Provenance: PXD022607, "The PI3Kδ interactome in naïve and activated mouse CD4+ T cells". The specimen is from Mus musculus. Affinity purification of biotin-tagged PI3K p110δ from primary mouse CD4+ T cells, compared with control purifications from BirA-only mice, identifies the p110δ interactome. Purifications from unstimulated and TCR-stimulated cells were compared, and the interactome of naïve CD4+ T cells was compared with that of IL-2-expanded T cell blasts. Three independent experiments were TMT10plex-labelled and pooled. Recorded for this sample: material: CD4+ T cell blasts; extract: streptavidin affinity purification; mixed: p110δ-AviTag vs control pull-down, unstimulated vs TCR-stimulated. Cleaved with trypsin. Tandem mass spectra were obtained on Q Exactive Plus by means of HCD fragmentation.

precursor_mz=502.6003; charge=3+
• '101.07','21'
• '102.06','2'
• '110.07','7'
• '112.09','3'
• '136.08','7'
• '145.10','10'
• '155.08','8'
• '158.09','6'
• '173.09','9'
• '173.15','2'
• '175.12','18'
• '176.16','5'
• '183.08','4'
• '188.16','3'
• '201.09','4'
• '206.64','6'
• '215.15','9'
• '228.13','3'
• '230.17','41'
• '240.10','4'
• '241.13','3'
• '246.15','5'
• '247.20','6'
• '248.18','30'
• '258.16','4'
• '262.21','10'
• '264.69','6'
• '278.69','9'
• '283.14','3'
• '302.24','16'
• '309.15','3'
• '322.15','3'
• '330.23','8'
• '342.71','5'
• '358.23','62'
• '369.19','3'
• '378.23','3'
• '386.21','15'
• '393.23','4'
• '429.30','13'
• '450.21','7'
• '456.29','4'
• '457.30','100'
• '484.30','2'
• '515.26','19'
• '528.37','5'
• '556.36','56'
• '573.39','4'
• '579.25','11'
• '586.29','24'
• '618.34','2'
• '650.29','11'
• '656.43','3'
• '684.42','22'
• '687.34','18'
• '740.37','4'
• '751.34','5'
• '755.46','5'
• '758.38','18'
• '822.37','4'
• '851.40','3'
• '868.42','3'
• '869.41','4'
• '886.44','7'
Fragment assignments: 101.07 (immonium Q); 102.06 (immonium E); 112.09 (immonium R-NH3); 145.10 (int(AT-CO)); 155.08 (int(AT-H2O)); 158.09 (y1-NH3+); 173.09 (int(AT)); 175.12 (y1+); 183.08 (int(AE-H2O)); 201.09 (int(AE)); 228.13 (int(VQ)); 230.17 (whole tag); 258.16 (y2-CH4SO+); 322.15 (y2+); 330.23 (a1+); 358.23 (b1+); 386.21 (y3-CH4SO+); 429.30 (a2+); 450.21 (y3+); 457.30 (b2+); 515.26 (y4-CH4SO+); 528.37 (a3+); 556.36 (b3+); 579.25 (y4+); 586.29 (y5-CH4SO+); 650.29 (y5+); 656.43 (a4+); 684.42 (b4+); 687.34 (y6-CH4SO+); 751.34 (y6+); 755.46 (b5+); 758.38 (y7-CH4SO+); 822.37 (y7+); 886.44 (y8-CH4SO+)
Candidate: [TMT6plex]-QVVQATAEQM[Oxidation]R
Confidence: firm
Mods: a TMT 6/10/11-plex tag on the N-terminus and oxidation on M10 | Elemental formula: C59[13C]4H109N18[15N]O21S | Precursor mass error: -5.3 ppm | Share of listed intensity explained: 76% | Cleavages seen: 10 of 10 | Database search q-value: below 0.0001 | Source protein: Ubiquitin-associated protein 2 (Ubap2, Q91VX2) | Protein positions: 30-40 | Organism: Mus musculus | Order not fixed by the main ion series: none